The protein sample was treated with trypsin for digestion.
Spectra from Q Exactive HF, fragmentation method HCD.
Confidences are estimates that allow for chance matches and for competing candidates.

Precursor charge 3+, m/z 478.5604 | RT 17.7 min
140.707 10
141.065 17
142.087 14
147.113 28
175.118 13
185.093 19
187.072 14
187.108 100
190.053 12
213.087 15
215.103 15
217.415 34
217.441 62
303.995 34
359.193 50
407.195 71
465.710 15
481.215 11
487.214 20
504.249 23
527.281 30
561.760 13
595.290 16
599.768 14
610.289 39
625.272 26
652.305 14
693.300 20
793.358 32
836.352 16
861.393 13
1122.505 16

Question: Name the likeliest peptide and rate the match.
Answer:
1) DVPDSQQHPAPDK, probability 99%

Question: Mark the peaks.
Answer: y1+ = 147.113, a2+ = 187.108, b2+ = 215.103, y3+ = 359.193, y11+++ = 407.195, SQQH internal = 481.215, y9++ = 504.249, y5+ = 527.281, y10++ = 561.760, y11++ = 610.289, y10+ = 1122.505